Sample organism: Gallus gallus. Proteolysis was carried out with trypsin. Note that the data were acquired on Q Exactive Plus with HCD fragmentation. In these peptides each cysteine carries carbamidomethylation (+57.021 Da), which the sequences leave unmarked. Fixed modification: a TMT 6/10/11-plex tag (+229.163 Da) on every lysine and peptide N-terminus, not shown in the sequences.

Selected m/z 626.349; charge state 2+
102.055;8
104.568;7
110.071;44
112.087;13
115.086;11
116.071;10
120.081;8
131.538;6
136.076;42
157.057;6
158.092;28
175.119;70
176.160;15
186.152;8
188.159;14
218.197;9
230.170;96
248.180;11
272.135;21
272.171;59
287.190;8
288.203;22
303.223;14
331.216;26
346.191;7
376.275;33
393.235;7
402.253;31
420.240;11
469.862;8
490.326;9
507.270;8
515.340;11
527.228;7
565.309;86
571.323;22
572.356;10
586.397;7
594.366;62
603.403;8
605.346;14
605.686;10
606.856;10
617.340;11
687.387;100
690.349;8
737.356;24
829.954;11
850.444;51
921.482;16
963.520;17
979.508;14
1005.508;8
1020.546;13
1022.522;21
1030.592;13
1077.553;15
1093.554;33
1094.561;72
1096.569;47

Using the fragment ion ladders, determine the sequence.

The neutral mass of the precursor (m/z 626.349, 2+) is 1250.683 Da.

Take water plus a proton (19.018) as the start and read the y series from the C-terminus:
y1 175.119: +156.101 = R
y(n) 565.309: +390.190 = an unread stretch
y(n) 737.356: +172.047 = a gap, perhaps D + G
y(n) 921.482: +184.126 = a gap, perhaps A + L/I
The last y ion falls 330.21 short of MH+, which corresponds to T with the terminal +229.16

b ions, from the N-terminus, starting at a proton (1.007):
b1 331.216: +330.209 = T with the terminal +229.16
b2 402.253: +71.037 = A
b3 515.340: +113.087 = L/I
b4 572.356: +57.016 = G
b5 687.387: +115.031 = D
b6 850.444: +163.057 = Y
b7 963.520: +113.076 = L/I
b8 1020.546: +57.026 = G
Beyond the last b ion, up to the whole peptide (MH+, less water): 213.13 = a gap, perhaps G + R

Between the cleavages of b 1020.546 and y 175.119, by the precursor mass: 57.03 = G

Record: peptide TAIGDYLGGR, matched; mass 1250.682 Da, calculated. The masses do not tell L from I, so that choice is not read from the ladders.

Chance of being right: 99%
Assignments: immonium R-17 (112.087); immonium Y (136.076); y1-17 (158.092); y1 (175.119); intact tag (230.170); y3-17 (272.135); a1 (303.223); b1 (331.216); b2 (402.253); b3 (515.340); y5 (565.309); b4 (572.356); precursor-18(2+) (617.340); b5 (687.387); y7 (737.356); b6 (850.444); y9 (921.482); b7 (963.520); b8 (1020.546)